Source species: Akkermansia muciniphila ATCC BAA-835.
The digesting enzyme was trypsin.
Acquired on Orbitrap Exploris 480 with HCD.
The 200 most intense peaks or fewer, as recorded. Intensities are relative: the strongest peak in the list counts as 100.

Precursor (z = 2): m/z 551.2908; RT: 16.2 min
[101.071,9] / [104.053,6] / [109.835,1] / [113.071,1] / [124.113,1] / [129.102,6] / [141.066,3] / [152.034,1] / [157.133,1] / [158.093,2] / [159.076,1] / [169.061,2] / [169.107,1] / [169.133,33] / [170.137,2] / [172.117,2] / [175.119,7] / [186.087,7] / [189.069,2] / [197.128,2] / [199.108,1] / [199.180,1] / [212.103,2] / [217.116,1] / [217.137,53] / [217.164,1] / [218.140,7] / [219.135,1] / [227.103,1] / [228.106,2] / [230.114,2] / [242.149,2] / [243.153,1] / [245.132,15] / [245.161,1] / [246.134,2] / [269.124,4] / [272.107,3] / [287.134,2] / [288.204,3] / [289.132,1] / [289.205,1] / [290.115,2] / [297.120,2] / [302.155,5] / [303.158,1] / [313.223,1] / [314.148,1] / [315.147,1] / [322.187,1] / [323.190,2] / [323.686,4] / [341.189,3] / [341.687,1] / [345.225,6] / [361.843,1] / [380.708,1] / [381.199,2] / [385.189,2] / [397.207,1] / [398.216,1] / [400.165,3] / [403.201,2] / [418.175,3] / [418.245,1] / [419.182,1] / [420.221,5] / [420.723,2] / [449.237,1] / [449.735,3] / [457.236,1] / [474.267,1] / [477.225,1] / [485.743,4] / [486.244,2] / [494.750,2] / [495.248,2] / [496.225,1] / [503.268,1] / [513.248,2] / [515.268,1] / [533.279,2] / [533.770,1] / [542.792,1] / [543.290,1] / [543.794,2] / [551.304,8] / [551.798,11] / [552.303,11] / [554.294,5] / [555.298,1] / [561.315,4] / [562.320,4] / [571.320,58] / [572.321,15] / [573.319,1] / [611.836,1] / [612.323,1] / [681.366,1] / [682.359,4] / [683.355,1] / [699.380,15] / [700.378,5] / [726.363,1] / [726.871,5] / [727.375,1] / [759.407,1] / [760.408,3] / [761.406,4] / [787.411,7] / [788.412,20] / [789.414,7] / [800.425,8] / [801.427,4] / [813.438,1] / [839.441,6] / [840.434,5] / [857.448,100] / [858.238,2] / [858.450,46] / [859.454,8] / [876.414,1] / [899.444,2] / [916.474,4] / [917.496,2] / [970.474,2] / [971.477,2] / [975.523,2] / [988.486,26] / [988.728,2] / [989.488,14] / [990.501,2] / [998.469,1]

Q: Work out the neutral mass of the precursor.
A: 1100.567 Da, the result of (m/z minus 1.00728) times 2.

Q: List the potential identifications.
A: IMGTQPEGIR
Est. probability: 99%

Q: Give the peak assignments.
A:
* 101.071 = Imm-Q
* 104.053 = Imm-M
* 141.066 = int. GT-H2O
* 158.093 = y1-NH3
* 159.076 = int. GT
* 175.119 = y1
* 189.069 = int. MG
* 199.108 = int. PE-CO
* 212.103 = int. TQ-H2O
* 217.137 = a2
* 218.140 = a2 iso1
* 227.103 = int. PE
* 230.114 = int. TQ
* 245.132 = b2
* 246.134 = b2 iso1
* 269.124 = int. GTQ-H2O
* 272.107 = int. MGT-H2O
* 287.134 = int. GTQ
* 288.204 = y2
* 289.205 = y2 iso1
* 290.115 = int. MGT
* 302.155 = b3
* 303.158 = b3 iso1
* 341.189 = y6-H2O++
* 341.687 = y6-H2O++ iso1
* 345.225 = y3
* 385.189 = b4-H2O
* 397.207 = int. PEGI
* 403.201 = b4
* 418.175 = int. MGTQ
* 419.182 = int. MGTQ iso1
* 420.221 = y8-H2O++
* 420.723 = y8-H2O++ iso1
* 457.236 = y4-NH3
* 474.267 = y4
* 485.743 = y9-H2O++
* 486.244 = y9-H2O++ iso1
* 494.750 = y9++
* 495.248 = y9++ iso1
* 513.248 = b5-H2O
* 554.294 = y5-NH3
* 555.298 = y5-NH3 iso1
* 571.320 = y5
* 572.321 = y5 iso1
* 681.366 = y6-H2O
* 682.359 = y6-NH3
* 699.380 = y6
* 700.378 = y6 iso1
* 800.425 = y7
* 801.427 = y7 iso1
* 839.441 = y8-H2O
* 857.448 = y8
* 858.450 = y8 iso1
* 859.454 = y8 iso2
* 970.474 = y9-H2O
* 971.477 = y9-H2O iso1
* 988.486 = y9
* 989.488 = y9 iso1

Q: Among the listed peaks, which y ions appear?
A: y1, y2, y3, y4, y5, y6, y7, y8 and y9.

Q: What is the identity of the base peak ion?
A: The ion y8 gives the peak at m/z 857.448; it corresponds to the last 8 residues (GTQPEGIR), charge 1+.